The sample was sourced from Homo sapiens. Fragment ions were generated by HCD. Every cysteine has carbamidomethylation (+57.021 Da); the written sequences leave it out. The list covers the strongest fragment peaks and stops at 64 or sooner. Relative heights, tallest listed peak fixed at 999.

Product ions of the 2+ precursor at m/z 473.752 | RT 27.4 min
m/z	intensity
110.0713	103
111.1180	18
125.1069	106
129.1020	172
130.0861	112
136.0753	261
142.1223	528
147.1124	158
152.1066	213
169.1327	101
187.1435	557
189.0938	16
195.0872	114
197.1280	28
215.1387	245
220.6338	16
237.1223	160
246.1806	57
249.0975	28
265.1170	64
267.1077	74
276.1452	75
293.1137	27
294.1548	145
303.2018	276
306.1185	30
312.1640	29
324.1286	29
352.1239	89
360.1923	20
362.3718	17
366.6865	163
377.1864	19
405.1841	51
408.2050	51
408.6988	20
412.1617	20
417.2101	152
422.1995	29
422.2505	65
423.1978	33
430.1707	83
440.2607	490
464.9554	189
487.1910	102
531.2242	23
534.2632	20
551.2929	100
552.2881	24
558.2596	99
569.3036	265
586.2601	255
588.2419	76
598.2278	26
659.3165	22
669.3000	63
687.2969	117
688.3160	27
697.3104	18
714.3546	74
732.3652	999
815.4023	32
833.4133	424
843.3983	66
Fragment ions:
147.1124 → y1
246.1806 → y2
303.2018 → y3
440.2607 → y4
220.6338 → y4^2
569.3036 → y5
732.3652 → y6
366.6865 → y6^2
833.4133 → y7
417.2101 → y7^2
215.1387 → b2
129.1020 → y1-H2O
130.0861 → y1-NH3
422.2505 → y4-H2O
551.2929 → y5-H2O
714.3546 → y6-H2O
815.4023 → y7-H2O
408.2050 → y7-H2O^2
408.6988 → y7-NH3^2
197.1280 → b2-H2O
360.1923 → b3-H2O
187.1435 → a2
195.0872 → int(HG)
237.1223 → int(TY-CO)
249.0975 → int(EH-H2O)
265.1170 → int(TY)
267.1077 → int(EH)
293.1137 → int(YE)
294.1548 → int(HGV)
306.1185 → int(EHG-H2O)
324.1286 → int(EHG)
412.1617 → int(YEH-H2O)
423.1978 → int(EHGV)
430.1707 → int(YEH)
487.1910 → int(YEHG)
110.0713 → imm H
136.0753 → imm Y
Putative peptide: LTYEHGVK - 99%
Mods: none | Calculated mass: 945.4920 Da | Intensity explained: 71% | Protein match: Rho-related GTP-binding protein RhoJ (RHOJ, Q9H4E5) | Protein positions: 155-162 | Protein's organism: Homo sapiens | Stretches of unproven order: none